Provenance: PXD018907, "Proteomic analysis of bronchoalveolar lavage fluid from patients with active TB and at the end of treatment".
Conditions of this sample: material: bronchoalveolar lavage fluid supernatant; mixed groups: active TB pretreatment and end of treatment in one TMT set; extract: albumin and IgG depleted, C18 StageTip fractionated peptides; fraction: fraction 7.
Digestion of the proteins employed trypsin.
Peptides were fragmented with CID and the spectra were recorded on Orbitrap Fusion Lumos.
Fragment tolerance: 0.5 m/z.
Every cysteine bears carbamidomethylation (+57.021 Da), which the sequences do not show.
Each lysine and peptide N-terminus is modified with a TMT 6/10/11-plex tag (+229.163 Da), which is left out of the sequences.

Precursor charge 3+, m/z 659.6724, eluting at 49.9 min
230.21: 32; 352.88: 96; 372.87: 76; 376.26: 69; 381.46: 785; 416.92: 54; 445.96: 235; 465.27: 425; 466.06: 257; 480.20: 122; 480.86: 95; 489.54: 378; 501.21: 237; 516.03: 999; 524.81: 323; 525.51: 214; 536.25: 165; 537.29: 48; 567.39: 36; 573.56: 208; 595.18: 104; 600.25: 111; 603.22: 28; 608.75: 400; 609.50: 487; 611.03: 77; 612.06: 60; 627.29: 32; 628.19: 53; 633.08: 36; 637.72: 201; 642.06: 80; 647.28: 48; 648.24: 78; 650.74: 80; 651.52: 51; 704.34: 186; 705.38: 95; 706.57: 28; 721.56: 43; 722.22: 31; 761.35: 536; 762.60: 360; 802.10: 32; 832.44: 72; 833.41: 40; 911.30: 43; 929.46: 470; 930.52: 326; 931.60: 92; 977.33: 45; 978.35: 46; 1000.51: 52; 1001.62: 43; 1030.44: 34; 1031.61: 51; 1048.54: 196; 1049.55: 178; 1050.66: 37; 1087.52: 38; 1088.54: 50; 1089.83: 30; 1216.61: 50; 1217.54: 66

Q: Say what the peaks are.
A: y1 +K = 376.26 | y2 +C = 536.25 | y4 +PQ = 761.35 | y4++ = 381.46 | y5 +A = 832.44 | y6 +P = 929.46 | y6++ = 465.27 | y7 +A = 1000.51 | y7++ = 501.21 | y8 +S = 1087.52 | y9++ +W = 637.72 | b2 +SY = 480.20 | b3 +S = 567.39 | b4 +H = 704.34 | b4++ = 352.88 | b5++ +W = 445.96 | b6 +S = 977.33 | b6++ = 489.54 | b7 +A = 1048.54 | b7++ = 524.81 | b8++ +P = 573.56 | b9 +A = 1216.61 | b9++ = 608.75 | b11++ +PQ = 721.56 | y3-NH3 = 647.28 | b7-H2O = 1030.44 | b10-H2O++ = 648.24 | b9-H2O++ or b9-NH3++ = 600.25 | y2 iso1 = 537.29 | b4 iso1 = 705.38 | y5 iso1 = 833.41 | y6 iso1 = 930.52

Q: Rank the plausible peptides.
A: SYSHWSAPAPQCK - 0.99

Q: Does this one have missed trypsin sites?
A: Missed sites: 0.

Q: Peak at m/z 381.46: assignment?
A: Peak m/z 381.46 -> y4++: the last 4 residues (PQCK), charge 2+.

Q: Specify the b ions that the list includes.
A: b2, b3, b4, b5, b6, b7, b8, b9 and b11.